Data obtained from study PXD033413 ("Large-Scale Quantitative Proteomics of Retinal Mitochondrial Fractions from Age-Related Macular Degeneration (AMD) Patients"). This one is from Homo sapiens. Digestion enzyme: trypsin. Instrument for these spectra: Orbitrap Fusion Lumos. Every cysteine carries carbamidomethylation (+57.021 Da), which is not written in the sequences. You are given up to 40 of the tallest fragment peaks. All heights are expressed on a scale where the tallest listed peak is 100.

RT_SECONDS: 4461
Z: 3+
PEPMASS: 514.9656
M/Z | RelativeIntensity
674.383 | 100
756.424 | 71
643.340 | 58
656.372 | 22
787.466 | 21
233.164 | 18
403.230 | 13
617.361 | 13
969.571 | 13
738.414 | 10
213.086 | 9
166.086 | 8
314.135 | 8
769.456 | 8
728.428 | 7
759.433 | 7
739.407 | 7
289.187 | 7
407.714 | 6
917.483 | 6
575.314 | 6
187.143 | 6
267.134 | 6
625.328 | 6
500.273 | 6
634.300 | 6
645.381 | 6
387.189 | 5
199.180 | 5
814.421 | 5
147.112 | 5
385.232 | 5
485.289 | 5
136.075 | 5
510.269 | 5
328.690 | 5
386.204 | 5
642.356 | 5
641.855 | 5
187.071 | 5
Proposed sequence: KQSLGELIGTLNAAK, 99%
Formula: C67H119N19O22
Calculated mass: 1541.8777 Da
Mass error: -1.8 ppm
Intensity explained: 70%
Bonds covered: 7 of 14
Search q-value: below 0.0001
Species: Homo sapiens
Precursor neutral mass: 1541.875 Da
Order not fixed by the main ion series: K1-E6, T10-L11
Fragment annotation: y1 (147.112); int GE (187.071); y3 (289.187); y7-18^2 (328.690); y8-18^2 (385.232); y4-17 (386.204); int SLGE (387.189); y4 (403.230); y6 (617.361); b6-18 (625.328); b6 (643.340); y7-18 (656.372); y7 (674.383); a7 (728.428); b7-18 (738.414); b7 (756.424); y8-18 (769.456); y8 (787.466)